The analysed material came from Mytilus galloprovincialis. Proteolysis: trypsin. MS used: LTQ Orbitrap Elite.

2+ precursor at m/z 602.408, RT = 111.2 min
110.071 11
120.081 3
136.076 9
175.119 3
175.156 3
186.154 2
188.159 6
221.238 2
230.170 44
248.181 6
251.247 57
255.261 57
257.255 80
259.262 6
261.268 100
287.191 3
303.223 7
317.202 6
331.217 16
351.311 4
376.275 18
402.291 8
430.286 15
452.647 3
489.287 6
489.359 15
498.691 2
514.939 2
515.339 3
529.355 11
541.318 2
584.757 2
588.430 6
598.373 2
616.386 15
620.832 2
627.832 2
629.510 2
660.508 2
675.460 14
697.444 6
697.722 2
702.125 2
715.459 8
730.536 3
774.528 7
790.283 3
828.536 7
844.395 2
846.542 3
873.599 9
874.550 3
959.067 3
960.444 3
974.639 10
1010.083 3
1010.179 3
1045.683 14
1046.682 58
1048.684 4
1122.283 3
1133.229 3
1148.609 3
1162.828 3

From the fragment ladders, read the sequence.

Given a precursor m/z of 602.408 and a charge of 2+, the neutral mass equals 1202.801 Da.

y ladder (C-terminus first), start = water + proton (19.018):
y1 376.275: +357.257 = K(+229.16)
y2 489.359: +113.084 = L/I
y3 588.430: +99.071 = V
y4 675.460: +87.030 = S
y5 774.528: +99.068 = V
y6 873.599: +99.071 = V
Last y ion to whole peptide (MH+): 330.21 = T with the terminal +229.16

b series, N-terminal residue first, counted from a proton (1.007):
b1 331.217: +330.210 = T with the terminal +229.16
b2 430.286: +99.069 = V
b3 529.355: +99.069 = V
b4 616.386: +87.031 = S
b5 715.459: +99.073 = V
b6 828.536: +113.077 = L/I
How far from the last b ion to MH+ minus water? 357.26 = K(+229.16)

Match: [TMT6plex]-TVVSVLK[TMT6plex], calculated mass 1202.800 Da. Note that the steps do not separate L from I.

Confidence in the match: 0.99
Matched peaks: 376.275 = y1+, 489.359 = y2+, 588.430 = y3+, 675.460 = y4+, 774.528 = y5+, 873.599 = y6+, 331.217 = b1+, 430.286 = b2+, 529.355 = b3+, 616.386 = b4+, 715.459 = b5+, 828.536 = b6+, 598.373 = b4-H2O+, 697.444 = b5-H2O+, 303.223 = a1+, 402.291 = a2+, 230.170 = whole tag